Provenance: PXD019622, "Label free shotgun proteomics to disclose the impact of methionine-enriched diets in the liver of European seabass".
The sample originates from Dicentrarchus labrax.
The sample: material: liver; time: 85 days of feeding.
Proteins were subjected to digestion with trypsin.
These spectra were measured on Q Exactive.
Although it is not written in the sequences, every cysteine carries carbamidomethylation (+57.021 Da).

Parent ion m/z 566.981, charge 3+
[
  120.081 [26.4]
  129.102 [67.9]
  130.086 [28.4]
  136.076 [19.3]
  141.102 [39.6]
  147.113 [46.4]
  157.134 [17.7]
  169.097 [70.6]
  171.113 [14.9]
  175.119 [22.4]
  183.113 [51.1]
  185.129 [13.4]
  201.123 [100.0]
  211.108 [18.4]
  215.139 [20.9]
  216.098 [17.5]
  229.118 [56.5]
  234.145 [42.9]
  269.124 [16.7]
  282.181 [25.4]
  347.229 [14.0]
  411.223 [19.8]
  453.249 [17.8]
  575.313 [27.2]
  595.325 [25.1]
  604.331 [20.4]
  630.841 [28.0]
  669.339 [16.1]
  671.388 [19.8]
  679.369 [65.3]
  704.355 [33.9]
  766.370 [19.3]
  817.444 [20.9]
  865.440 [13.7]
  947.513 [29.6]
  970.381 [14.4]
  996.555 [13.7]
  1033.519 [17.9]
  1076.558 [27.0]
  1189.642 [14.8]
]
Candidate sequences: {"EVLPALETNKEQISK": "confident, 99%"}
Modified residues: none | Molecular formula: C74H127N19O26 | Theoretical neutral mass: 1697.9200 Da | Intensity explained: 69% | Cleavages seen: 10 of 14 | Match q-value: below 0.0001 | Protein: Prefoldin subunit 2 (A0A8C4F3T1) | Residues: 116-130 | Organism: Dicentrarchus labrax | Observed mass: 1697.921 Da | Order not shown by the fragments: E1-V2, T8-K10, E11-Q12
Peak annotations:
y1-H2O: 129.10
y1-NH3: 130.09
int(PA-CO): 141.10
y1: 147.11
int(AL-CO): 157.13
int(PA): 169.10
int(AL): 185.13
a2: 201.12
b2-H2O: 211.11
int(TN): 216.10
b2: 229.12
y2: 234.15
int(LPA): 282.18
y3: 347.23
int(PALE): 411.22
y12+++: 453.25
y10++: 595.33
y5: 604.33
y11++: 630.84
y12++: 679.37
y8: 947.51
y9: 1076.56
y10: 1189.64